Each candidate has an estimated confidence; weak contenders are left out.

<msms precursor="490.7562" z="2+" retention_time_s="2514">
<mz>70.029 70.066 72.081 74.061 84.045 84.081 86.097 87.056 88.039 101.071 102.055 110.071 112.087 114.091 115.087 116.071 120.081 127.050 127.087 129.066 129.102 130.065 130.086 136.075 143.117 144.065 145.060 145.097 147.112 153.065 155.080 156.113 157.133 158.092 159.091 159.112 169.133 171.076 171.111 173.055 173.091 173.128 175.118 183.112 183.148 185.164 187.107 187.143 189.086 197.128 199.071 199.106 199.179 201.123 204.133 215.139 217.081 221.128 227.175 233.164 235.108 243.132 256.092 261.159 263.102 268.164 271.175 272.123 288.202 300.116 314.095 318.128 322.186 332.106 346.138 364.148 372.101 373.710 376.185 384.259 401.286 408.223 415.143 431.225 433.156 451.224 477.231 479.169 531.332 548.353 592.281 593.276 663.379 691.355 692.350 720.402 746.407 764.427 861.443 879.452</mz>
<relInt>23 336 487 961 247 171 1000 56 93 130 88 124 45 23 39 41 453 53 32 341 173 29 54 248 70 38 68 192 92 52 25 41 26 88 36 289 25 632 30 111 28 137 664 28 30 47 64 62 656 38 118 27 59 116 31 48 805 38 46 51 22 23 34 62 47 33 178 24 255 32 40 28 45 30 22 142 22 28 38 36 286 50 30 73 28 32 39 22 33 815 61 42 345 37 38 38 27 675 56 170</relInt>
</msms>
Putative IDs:
1. TDTDFIIR (prob. 99%)
PTMs: none
Elemental formula: C43H69N11O15
Calculated mass: 979.4975 Da
Bonds covered: 7 of 7
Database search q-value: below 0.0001
Taxon: Phaeodactylum tricornutum
Observed mass: 979.498 Da
Stretches of unproven order: none
Annotated peaks:
mz,ion
74.061,a1
86.097,L/I immonium
88.039,D immonium
112.087,R-NH3 immonium
120.081,F immonium
158.092,y1-NH3
175.118,y1
189.086,a2
199.071,b2-H2O
199.179,internal-II-CO
217.081,b2
227.175,internal-II
233.164,internal-FI-CO
235.108,internal-DF-CO
261.159,internal-FI
263.102,internal-DF
271.175,y2-NH3
288.202,y2
300.116,b3-H2O
314.095,internal-DTD-H2O
318.128,b3
332.106,internal-DTD
346.138,internal-TDF-H2O
364.148,internal-TDF
373.710,y6-H2O^2
376.185,internal-DFI
384.259,y3-NH3
401.286,y3
415.143,b4-H2O
431.225,y7-H2O^2
433.156,b4
477.231,internal-TDFI
531.332,y4-NH3
548.353,y4
663.379,y5
764.427,y6
861.443,y7-H2O
879.452,y7

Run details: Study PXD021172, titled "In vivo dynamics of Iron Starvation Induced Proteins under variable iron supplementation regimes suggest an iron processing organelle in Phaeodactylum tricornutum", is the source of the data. The sample comes from Phaeodactylum tricornutum. Sample conditions: material: cells. Enzyme: trypsin. Measurements were performed with Q Exactive Plus as the instrument.